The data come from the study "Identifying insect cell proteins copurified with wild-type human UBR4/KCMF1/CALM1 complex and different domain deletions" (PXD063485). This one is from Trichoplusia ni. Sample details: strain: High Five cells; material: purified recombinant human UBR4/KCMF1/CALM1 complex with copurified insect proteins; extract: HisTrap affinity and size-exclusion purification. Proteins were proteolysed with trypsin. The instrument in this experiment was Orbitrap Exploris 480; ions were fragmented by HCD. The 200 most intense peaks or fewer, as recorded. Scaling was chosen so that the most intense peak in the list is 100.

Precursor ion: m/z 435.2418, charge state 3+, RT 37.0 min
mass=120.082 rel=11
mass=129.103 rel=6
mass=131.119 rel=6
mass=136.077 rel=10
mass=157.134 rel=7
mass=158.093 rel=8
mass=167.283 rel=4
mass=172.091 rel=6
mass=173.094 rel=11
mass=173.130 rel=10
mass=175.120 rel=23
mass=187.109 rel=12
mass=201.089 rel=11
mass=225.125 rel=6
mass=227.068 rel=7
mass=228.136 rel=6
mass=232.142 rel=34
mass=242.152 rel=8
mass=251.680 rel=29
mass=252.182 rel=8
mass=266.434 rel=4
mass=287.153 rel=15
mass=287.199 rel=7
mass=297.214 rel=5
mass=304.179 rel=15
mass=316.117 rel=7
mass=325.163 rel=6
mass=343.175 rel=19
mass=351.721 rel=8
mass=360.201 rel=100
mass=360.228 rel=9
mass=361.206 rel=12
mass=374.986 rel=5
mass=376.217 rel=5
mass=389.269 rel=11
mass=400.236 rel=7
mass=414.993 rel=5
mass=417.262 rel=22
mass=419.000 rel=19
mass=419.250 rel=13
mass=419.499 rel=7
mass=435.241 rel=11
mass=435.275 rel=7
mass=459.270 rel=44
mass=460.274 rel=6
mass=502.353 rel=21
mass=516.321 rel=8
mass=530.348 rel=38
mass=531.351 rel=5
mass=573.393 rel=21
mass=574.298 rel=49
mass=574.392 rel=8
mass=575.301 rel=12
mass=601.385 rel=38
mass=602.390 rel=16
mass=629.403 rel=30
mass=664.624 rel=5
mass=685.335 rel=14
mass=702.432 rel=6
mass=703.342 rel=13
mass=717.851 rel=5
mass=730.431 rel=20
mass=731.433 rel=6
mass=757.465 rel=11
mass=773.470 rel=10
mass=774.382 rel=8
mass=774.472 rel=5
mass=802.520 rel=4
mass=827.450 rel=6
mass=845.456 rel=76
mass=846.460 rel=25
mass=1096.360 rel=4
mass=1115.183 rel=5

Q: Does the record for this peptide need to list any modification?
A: Nope.

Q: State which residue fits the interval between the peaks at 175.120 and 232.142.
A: Spacing 57.022 -> glycine (G), residue mass 57.021.

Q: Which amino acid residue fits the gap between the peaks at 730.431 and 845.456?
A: The difference is 115.025, which corresponds to aspartate (D), residue mass 115.027.

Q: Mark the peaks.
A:
Imm-F	120.082
y1-NH3	158.093
y3-NH3++	172.091
int. AE-CO	173.094
y1	175.120
int. AE	201.089
int. VQ	228.136
y2	232.142
b2-NH3	287.153
b2	304.179
int. AED	316.117
y3-NH3	343.175
y3	360.201
y3 isotope	361.206
a3	389.269
b3-NH3	400.236
b3	417.262
prec+++	435.241
y4	459.270
y4 isotope	460.274
a4	502.353
b4	530.348
b4 isotope	531.351
a5	573.393
y5	574.298
a5 isotope	574.392
y5 isotope	575.301
b5	601.385
b5 isotope	602.390
y6-H2O	685.335
a6	702.432
y6	703.342
b6	730.431
b6 isotope	731.433
y7	774.382
b7-H2O	827.450
b7	845.456
b7 isotope	846.460

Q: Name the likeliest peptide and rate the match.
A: FRLIAEDVQGR [99%]

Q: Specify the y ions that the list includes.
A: y1, y2, y3, y4, y5, y6 and y7.

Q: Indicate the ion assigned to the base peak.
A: Assignment for m/z 360.201: y3, i.e. the last 3 residues (QGR), charge 1+.

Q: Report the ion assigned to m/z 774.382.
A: m/z 774.382 is labelled y7, which refers to the last 7 residues (AEDVQGR), charge 1+.